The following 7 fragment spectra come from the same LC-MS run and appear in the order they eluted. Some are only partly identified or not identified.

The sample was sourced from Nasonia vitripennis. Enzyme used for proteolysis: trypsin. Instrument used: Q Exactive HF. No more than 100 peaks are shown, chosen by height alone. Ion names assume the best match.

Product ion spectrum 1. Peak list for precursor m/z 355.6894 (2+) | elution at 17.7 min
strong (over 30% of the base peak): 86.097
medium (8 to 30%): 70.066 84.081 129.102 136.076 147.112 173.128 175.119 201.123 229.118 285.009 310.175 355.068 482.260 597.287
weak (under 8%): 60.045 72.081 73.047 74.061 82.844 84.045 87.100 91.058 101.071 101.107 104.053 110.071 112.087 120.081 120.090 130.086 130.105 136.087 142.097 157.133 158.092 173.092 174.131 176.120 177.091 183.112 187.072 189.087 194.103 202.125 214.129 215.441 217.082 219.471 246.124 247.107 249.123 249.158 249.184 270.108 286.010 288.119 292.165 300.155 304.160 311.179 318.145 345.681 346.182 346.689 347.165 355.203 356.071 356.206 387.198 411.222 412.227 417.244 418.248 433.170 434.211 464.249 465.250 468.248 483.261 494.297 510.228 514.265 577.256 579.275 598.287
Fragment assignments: -
Rank 1: no confident match
Measured neutral mass: 709.364 Da

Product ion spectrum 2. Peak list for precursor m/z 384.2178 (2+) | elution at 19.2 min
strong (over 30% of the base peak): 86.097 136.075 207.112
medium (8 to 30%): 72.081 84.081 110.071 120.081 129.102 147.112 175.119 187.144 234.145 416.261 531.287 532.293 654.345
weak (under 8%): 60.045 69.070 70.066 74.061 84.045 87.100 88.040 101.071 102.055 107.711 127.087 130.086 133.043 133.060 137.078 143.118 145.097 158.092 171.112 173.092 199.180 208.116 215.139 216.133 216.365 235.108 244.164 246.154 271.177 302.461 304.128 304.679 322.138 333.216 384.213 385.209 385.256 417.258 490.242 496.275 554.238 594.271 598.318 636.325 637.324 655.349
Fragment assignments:
60.045,imm S
72.081,imm V
74.061,imm T
84.081,imm K-NH3
86.097,imm L/I
87.100,imm L/I isotope
129.102,y1-H2O
130.086,y1-NH3
136.075,imm Y
137.078,imm Y isotope
143.118,a2
147.112,y1
171.112,b2
216.133,y2-H2O
234.145,y2
244.164,a3
304.128,internal GTY-H2O
322.138,internal GTY
333.216,y3
496.275,y4
654.345,y6
655.349,y6 isotope
Rank 1: IGTYVSK
Posterior probability: 0.95
Modifications: none | Measured neutral mass: 766.421 Da | Stretches of unproven order: none

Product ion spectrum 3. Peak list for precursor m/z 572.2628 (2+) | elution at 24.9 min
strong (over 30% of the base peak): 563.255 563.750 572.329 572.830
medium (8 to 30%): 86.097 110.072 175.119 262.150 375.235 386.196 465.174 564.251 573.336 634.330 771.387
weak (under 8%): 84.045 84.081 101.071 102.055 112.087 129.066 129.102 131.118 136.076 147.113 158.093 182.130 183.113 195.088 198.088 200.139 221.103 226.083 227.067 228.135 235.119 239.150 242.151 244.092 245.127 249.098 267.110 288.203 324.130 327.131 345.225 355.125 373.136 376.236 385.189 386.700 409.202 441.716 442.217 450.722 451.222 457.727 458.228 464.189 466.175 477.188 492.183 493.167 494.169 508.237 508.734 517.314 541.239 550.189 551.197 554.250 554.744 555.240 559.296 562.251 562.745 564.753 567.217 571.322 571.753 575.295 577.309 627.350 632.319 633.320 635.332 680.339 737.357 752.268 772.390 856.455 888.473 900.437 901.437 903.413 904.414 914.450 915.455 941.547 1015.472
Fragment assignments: -
Rank 1: no peptide assigned
Measured neutral mass: 1142.511 Da

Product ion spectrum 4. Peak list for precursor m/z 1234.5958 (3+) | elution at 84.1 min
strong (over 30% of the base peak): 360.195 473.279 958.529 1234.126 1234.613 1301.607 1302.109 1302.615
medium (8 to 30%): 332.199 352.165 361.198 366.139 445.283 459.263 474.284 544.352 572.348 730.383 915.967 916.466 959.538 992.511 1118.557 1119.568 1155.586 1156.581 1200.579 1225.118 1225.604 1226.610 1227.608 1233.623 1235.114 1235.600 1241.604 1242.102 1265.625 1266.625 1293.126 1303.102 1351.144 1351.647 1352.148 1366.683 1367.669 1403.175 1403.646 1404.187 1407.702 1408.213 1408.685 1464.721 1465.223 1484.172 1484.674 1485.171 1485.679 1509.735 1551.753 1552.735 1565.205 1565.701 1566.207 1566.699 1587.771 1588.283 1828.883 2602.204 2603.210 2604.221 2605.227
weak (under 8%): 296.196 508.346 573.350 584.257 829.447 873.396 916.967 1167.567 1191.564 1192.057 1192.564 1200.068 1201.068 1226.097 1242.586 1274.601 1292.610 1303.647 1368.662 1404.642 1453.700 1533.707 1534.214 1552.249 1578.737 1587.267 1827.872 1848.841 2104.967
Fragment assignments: -
Rank 1: unknown
Measured neutral mass: 3700.766 Da

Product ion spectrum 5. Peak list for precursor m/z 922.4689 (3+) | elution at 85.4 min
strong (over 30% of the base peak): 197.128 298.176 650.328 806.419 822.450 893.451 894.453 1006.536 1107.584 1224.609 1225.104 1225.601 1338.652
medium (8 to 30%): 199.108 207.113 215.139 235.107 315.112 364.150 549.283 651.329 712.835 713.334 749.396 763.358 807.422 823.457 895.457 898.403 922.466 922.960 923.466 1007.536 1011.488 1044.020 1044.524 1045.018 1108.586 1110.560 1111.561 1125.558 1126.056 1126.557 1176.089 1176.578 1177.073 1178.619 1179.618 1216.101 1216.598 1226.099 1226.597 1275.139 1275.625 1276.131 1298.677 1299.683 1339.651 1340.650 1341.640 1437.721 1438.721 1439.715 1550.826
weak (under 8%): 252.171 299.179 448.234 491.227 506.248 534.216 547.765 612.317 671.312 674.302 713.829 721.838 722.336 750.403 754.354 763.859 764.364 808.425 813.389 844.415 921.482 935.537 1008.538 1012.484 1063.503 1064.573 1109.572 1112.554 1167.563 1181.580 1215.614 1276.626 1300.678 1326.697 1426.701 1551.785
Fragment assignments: -
Rank 1: no reliable match
Measured neutral mass: 2764.385 Da
A peptide near this m/z would explain some peaks: LTTPTYGDLNHLVC[+57.0215]ATLSGVTTC[+57.0215]LR, charge 3, m/z 921.80; its peaks: b2 215.139, y3 448.234, y4 549.283, y5 650.328, y6 749.396, y7 806.419, y8 893.451, y9 1006.536, y10 1107.584, y11 1178.619, y12 1338.652, y13 1437.721

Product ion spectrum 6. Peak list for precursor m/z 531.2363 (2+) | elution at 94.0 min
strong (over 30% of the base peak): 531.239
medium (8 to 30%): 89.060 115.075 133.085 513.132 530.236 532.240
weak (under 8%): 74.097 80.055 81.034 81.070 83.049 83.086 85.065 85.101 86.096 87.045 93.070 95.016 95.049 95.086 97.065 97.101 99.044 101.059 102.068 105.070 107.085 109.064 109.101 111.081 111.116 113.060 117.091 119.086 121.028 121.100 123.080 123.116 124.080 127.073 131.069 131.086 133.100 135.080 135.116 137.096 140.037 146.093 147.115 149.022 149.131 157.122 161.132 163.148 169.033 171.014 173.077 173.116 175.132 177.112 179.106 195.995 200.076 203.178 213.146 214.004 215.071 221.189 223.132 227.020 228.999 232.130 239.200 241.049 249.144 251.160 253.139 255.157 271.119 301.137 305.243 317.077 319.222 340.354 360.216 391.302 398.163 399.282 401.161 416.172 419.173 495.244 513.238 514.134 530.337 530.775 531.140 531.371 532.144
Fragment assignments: -
Rank 1: no confident match
Measured neutral mass: 1060.458 Da

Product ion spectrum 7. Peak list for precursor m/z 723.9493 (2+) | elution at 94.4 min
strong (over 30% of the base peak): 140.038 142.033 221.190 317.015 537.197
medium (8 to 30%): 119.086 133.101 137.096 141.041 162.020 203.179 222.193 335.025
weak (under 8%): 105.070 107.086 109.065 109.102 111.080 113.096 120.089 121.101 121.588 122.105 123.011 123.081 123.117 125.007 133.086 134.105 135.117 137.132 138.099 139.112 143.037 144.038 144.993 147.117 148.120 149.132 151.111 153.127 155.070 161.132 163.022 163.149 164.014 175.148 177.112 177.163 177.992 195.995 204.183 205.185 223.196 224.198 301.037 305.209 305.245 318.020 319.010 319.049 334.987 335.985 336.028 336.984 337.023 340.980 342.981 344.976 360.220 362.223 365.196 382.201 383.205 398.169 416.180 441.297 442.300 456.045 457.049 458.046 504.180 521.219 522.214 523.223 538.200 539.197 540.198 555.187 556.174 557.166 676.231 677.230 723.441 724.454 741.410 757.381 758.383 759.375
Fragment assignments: -
Rank 1: unassigned
Measured neutral mass: 1445.884 Da